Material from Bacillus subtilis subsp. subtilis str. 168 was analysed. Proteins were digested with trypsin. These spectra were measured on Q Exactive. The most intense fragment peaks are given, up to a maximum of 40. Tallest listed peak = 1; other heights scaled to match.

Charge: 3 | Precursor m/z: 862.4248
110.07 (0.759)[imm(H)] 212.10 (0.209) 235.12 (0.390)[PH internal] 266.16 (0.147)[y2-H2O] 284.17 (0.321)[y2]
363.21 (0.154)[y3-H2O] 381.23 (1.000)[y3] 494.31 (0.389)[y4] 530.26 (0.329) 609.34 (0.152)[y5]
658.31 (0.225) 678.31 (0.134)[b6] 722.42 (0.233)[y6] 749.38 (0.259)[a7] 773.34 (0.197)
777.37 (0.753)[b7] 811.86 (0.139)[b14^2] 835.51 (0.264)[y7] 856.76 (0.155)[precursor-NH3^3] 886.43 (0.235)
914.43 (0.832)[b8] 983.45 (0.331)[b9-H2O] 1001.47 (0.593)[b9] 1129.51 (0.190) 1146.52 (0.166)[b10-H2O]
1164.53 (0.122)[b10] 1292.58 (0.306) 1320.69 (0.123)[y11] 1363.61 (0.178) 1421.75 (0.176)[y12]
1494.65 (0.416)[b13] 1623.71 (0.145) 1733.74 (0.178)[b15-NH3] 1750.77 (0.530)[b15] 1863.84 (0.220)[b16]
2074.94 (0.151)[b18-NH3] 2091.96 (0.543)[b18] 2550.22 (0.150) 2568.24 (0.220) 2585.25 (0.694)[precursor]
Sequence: RGMMTTVHSYTNDQQILDLPHK
Reliability: confident
Formula: C110H177N33O35S2
Monoisotopic mass: 2584.2526 Da
Share of listed intensity explained: 81%
Source protein: Glyceraldehyde-3-phosphate dehydrogenase 1 (gapA, P09124)
Protein positions: 172-193
Taxon: Bacillus subtilis
Stretches of unproven order: R1-T6, N12-D13, H21-K22